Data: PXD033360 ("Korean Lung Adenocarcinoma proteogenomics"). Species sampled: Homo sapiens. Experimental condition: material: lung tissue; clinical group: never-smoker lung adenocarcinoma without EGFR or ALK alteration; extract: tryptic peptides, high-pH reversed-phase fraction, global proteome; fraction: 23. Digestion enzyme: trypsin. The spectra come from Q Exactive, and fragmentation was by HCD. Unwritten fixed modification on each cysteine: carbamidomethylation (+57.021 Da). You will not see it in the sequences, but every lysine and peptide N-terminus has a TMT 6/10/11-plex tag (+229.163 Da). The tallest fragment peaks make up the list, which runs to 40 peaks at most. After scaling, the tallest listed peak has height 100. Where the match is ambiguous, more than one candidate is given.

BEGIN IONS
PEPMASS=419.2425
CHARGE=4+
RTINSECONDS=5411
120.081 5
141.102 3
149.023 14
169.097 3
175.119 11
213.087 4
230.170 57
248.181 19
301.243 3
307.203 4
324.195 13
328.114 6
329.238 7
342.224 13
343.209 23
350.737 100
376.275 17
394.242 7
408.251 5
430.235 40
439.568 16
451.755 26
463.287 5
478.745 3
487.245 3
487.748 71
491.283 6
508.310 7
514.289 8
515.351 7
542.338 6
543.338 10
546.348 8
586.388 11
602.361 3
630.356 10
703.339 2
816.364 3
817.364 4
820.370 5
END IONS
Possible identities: {"NFRPDDPARK": "99%"}
Theoretical neutral mass: 1672.9415 Da
Share of listed intensity explained: 68%
Cleavages seen: 5 of 9
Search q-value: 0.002
From protein: Dynamin-1 (DNM1, Q05193)
Protein's organism: Homo sapiens
Residues the ladder does not order: N1-F2, P4-D5, P7-R9
Annotated peaks:
376.28,y1
350.74,y4^2+
408.25,y5^2+
514.29,y7^2+
491.28,b2
324.20,b3^2+
430.24,b5^2+
487.75,b6^2+
515.35,y2-NH3
586.39,y3-NH3
342.22,y4-NH3^2+
630.36,b3-NH3
478.75,b6-H2O^2+
463.29,a2
141.10,internal PA-CO
169.10,internal PA
213.09,internal PD
328.11,internal PDD
120.08,immonium F
230.17,tag ion